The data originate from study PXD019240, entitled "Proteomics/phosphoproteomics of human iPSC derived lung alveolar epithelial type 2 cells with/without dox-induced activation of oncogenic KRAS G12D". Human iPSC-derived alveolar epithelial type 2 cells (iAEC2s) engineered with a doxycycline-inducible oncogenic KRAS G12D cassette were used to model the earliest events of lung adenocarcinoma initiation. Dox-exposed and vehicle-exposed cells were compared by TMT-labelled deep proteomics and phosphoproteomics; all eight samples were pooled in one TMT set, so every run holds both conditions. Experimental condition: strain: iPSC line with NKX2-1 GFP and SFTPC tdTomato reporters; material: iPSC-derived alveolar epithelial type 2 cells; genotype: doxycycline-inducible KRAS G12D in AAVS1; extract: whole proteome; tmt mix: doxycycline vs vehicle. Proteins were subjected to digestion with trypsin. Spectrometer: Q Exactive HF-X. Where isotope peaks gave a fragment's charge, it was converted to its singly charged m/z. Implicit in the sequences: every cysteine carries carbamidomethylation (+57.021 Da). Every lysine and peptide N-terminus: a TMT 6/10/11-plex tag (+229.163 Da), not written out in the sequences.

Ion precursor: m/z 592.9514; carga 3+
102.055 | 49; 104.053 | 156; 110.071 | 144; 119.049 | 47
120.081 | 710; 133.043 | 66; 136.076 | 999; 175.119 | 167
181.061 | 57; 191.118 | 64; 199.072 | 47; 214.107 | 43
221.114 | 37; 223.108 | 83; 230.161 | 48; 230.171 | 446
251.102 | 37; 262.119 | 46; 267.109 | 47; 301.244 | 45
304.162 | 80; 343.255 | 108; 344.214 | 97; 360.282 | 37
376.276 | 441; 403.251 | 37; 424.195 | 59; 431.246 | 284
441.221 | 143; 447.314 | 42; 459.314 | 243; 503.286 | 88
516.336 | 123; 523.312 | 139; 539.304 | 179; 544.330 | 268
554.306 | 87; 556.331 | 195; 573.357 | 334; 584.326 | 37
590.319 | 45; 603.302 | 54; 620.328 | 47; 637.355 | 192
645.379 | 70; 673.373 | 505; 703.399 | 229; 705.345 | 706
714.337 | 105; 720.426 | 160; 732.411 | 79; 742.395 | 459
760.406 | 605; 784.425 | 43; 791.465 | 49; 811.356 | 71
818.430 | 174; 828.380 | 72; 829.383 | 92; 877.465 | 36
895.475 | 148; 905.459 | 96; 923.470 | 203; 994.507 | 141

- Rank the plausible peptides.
  - LCSDLMNCLHER: secure

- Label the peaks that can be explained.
  705.345 -> b4 | 230.171 -> whole tag | 818.430 -> b5 | 175.119 -> y1 | 104.053 -> imm M | 110.071 -> imm H | 441.221 -> y3 | 343.255 -> b1 | 714.337 -> y5 | 503.286 -> b2 | 554.306 -> y4 | 304.162 -> y2 | 828.380 -> y6 | 811.356 -> y6-NH3 | 133.043 -> imm C(cam) | 424.195 -> y3-NH3 | 102.055 -> imm E | 590.319 -> b3 | 221.114 -> y3^2

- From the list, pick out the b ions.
  b1, b2, b3, b4 and b5.

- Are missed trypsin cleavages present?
  None.

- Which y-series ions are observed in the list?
  y1, y2, y3, y4, y5 and y6.